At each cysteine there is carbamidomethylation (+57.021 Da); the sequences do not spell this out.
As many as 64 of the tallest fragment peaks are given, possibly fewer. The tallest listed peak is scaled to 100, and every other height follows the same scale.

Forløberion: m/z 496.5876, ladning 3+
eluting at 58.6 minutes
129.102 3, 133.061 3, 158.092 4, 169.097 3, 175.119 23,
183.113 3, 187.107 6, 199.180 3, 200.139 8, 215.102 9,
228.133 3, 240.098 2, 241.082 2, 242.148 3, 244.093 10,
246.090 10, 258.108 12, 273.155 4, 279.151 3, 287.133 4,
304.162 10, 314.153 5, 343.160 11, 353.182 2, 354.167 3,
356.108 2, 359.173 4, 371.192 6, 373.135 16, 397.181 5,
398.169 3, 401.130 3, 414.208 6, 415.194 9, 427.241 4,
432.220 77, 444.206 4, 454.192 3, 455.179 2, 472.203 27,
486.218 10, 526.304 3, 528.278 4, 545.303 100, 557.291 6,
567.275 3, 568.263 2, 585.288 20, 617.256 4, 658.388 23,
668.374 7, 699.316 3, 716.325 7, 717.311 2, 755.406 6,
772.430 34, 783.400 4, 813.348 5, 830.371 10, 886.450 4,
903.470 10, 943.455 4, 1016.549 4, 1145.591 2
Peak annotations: 545.30 y4, 432.22 y3, 772.43 y6, 472.20 b4, 658.39 y5, 175.12 y1, 585.29 b5, 373.14 int(DQE), 258.11 int(QE), 343.16 b3, 486.22 int(DQEI), 830.37 b7, 903.47 y7, 246.09 int(MN), 304.16 y2, 244.09 int(DQ), 415.19 y3-NH3, 215.10 b2, 200.14 int(NI-CO), 716.33 b6, 187.11 a2, 414.21 y3-H2O, 371.19 int(QEI), 755.41 y6-NH3, 557.29 a5, 813.35 b7-NH3, 158.09 y1-NH3, 943.46 b8, 273.16 y4^2+, 287.13 y2-NH3, 886.45 y7-NH3, 528.28 y4-NH3, 444.21 a4, 1016.55 y8, 359.17 int(IMN), 228.13 int(NI), 242.15 int(IQ), 567.28 b5-H2O, 454.19 b4-H2O, 240.10 int(QE-H2O), 455.18 b4-NH3, 568.26 b5-NH3, 353.18 int(QEI-H2O), 1145.59 y9
Possible peptides: {"VDQEIMNIIQER": "99%"}
Mods: none | Formula: C62H106N18O22S | Monoisotopic mass: 1486.7450 Da | Error: -2.7 ppm | Backbone bonds with an ion: 10 of 11 | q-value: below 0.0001 | Organism: Mus musculus | Observed mass: 1486.741 Da

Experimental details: Species in the dataset: Homo sapiens and Mus musculus. Sample details: strain: C57BL/6; material: cerebellum; genotype: wild type; extract: whole tissue lysate (8 M urea); method: Orbitrap Exploris 480. Digestion of the proteins employed trypsin. How were the ions fragmented? By HCD.